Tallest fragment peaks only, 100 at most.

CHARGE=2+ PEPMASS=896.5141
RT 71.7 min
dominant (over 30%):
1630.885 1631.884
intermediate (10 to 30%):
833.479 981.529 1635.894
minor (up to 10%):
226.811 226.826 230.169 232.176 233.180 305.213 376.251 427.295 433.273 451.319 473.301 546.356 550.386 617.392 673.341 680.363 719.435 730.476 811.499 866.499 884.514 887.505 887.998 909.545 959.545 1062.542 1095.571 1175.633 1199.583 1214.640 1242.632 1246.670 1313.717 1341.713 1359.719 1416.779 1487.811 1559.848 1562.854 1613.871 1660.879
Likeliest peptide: [+304.2071]-AGIALNDNFVK[+304.2071] plus a sodium ion in place of a proton (+21.982 Da), site not determined 90%
Neutral mass: 1791.014 Da
Annotated peaks: 451.319 -> y1 +K[+304.2071] | 550.386 -> y2 +V | 811.499 -> y4 +NF | 1062.542 -> y6 +ND[+21.9819] | 1175.633 -> y7 +L | 1246.670 -> y8 +A | 1416.779 -> y10 +GI | 376.251 -> b1 +[+304.2071]-A | 433.273 -> b2 +G | 546.356 -> b3 +I | 617.392 -> b4 +A | 730.476 -> b5 +L | 981.529 -> b7 +ND[+21.9819] | 1095.571 -> b8 +N | 1242.632 -> b9 +F | 1341.713 -> b10 +V | 1214.640 -> a9 | 1313.717 -> a10 | 887.505 -> parent-H2O(2+) | 887.998 -> parent-NH3(2+) | 305.213 -> cleaved tag

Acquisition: The sample was digested using trypsin. Data were collected on Orbitrap Fusion Lumos.